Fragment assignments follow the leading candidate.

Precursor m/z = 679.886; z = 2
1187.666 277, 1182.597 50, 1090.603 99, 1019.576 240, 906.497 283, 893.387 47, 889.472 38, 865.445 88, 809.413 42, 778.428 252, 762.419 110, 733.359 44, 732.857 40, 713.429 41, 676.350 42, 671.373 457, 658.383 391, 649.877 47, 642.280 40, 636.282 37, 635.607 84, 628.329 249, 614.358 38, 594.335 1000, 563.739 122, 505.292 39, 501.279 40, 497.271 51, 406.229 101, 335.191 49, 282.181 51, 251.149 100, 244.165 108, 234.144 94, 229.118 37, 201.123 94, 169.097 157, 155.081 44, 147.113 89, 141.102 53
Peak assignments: 594.335: y(12)^2; 671.373: p-17^2; 906.497: y(9); 1187.666: y(12); 778.428: y(8); 1019.576: y(10); 169.097: int. PA; 406.229: y(4); 251.149: b(2)-18; 1090.603: y(11); 234.144: y(2); 147.113: y(1); 141.102: int. PA-28; 282.181: int. PAL; 497.271: int. PALQS; 335.191: y(3); 501.279: y(10)-18^2; 505.292: y(5); 889.472: y(9)-17
Putative peptide: (carb)-KPALQSSVVATSK
Estimated confidence: secure, 99%
Modifications: carbamylation on the N-terminus; Theoretical neutral mass: 1357.7565 Da; Matched intensity: 66%; Bond coverage: 10 of 12; Protein match: Pinin (PNN, Q9H307)

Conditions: Sample source (organism): Homo sapiens. Experimental condition: strain: NB4; material: cells; medium: RPMI-1640; method: label-free nanoLC-MS/MS, Q Exactive, Top10 HCD. For digestion, trypsin was used. The data were collected using HCD fragmentation.